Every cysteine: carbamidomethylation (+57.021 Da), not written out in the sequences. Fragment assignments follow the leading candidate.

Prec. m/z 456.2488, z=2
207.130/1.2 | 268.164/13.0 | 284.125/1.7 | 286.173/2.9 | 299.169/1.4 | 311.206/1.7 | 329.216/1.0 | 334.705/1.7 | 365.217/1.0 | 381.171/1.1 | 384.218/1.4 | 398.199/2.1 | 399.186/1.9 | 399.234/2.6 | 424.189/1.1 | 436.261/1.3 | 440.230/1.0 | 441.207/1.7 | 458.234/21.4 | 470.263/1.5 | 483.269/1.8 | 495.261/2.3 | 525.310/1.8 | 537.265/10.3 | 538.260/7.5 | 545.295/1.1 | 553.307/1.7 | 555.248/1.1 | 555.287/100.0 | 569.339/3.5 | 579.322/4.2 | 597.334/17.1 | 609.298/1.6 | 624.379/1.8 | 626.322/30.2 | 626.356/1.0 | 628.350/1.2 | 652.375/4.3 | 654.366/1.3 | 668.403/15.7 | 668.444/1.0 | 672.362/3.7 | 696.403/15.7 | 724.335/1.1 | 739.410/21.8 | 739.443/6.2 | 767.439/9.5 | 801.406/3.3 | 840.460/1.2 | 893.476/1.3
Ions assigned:
y4 458.23
y5 +P 555.29
y6 +A 626.32
y7 +L 739.41
y8 +T 840.46
b3 +ATL 286.17
y4-18 440.23
y4-17 441.21
y5-17 538.26
y6-17 609.30
b3-18 268.16
b5-18 436.26
internal PGE 284.13
Rank 1: ATLAPPGER
Confidence in the match: confident
Molecular formula: C39H66N12O13
Calculated monoisotopic mass: 910.4872 Da
Precursor mass error: -4.6 ppm
Matched intensity: 61%
Backbone bonds with an ion: 5 of 8
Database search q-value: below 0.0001
Protein match: Outer membrane protein assembly factor BamD (bamD, Q9A6U9)
Residues: 285-293
Neutral mass: 910.483 Da
Termini: one end was not made by the enzyme

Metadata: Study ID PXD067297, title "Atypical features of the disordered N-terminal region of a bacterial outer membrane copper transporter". The sample comes from Caulobacter vibrioides NA1000. Recorded for this sample: strain: NA1000; medium: PYE. The enzyme used for digestion was trypsin. Instrument | timsTOF Pro.